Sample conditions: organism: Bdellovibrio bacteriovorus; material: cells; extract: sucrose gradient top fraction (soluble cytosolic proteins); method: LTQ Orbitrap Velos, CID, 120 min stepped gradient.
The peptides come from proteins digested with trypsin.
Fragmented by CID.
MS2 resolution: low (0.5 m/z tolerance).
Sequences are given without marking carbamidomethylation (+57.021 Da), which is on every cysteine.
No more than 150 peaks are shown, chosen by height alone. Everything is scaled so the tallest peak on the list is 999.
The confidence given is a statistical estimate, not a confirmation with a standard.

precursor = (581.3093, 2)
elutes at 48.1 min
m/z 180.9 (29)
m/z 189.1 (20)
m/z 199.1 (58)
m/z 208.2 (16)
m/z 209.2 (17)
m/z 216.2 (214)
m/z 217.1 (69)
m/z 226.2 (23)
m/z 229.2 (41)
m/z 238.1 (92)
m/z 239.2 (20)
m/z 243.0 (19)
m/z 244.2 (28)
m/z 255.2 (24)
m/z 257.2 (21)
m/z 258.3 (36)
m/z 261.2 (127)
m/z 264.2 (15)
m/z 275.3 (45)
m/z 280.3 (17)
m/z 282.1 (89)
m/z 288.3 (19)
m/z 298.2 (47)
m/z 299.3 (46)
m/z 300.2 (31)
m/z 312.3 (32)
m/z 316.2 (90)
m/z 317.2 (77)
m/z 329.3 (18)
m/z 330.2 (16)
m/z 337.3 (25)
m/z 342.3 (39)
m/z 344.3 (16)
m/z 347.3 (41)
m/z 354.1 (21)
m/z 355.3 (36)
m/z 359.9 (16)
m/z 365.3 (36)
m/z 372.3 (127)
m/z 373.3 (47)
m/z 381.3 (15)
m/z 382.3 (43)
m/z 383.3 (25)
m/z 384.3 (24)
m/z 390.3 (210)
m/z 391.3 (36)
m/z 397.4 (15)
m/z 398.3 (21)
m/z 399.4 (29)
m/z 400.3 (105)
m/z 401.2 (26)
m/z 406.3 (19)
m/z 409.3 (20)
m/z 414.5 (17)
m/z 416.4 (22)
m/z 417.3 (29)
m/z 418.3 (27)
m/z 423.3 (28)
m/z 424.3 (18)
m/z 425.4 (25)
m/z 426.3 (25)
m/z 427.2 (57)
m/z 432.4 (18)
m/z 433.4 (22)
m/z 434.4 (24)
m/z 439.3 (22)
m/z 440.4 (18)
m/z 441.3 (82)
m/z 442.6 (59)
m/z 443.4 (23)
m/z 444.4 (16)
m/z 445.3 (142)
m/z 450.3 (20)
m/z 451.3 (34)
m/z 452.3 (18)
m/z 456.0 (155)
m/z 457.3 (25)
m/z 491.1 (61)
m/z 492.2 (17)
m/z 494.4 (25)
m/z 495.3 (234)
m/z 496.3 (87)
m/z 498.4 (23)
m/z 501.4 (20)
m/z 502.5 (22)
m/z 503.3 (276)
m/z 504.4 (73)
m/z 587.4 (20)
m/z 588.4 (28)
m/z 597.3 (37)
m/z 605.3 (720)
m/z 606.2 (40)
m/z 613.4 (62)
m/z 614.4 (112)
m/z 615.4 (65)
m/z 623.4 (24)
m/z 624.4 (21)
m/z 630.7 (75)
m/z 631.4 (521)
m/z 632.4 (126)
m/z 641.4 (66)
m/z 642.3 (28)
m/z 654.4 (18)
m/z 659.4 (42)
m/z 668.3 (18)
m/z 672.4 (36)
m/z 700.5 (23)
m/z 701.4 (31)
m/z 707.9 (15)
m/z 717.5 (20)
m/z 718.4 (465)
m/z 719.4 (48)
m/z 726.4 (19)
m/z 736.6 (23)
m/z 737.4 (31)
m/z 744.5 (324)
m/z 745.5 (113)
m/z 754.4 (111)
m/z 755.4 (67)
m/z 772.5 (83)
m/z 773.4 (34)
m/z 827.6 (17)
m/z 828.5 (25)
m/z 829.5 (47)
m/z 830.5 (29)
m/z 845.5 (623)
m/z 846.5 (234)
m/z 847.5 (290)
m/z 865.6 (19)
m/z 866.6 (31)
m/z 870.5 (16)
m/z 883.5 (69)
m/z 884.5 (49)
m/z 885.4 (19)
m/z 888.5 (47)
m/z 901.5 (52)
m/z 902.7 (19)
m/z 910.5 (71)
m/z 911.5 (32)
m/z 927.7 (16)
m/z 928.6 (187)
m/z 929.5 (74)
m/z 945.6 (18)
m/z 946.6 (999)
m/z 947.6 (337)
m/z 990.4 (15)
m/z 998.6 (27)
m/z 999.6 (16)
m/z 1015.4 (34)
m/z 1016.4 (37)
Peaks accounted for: 261.2 (y2 +NK), 390.3 (y3 +E), 503.3 (y4 +I), 631.4 (y5 +Q), 316.2 (y5^2), 744.5 (y6 +I), 845.5 (y7 +T), 946.6 (y8 +T), 216.2 (b2 +SQ), 659.4 (b6), 772.5 (b7 +I), 901.5 (b8 +E), 244.2 (y2-NH3), 372.3 (y3-H2O), 613.4 (y5-H2O), 614.4 (y5-NH3), 828.5 (y7-NH3), 928.6 (y8-H2O), 199.1 (b2-NH3), 400.3 (b4-H2O), 641.4 (b6-H2O), 754.4 (b7-H2O), 883.5 (b8-H2O), 391.3 (y3 13C), 504.4 (y4 13C), 632.4 (y5 13C), 745.5 (y6 13C), 773.4 (b7 13C), 846.5 (y7 13C), 902.7 (b8 13C), 947.6 (y8 13C)
Best match: SQTTIQIENK, 0.99
Modifications: none
Elemental formula: C48H84N14O19
Precursor mass error: +0.3 ppm
Intensity explained: 50%
Backbone bonds with an ion: 7 of 9
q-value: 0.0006
Protein: MBL fold metallo-hydrolase (B9G79_04775, A0A1Z3N653)
Taxon: Bdellovibrio bacteriovorus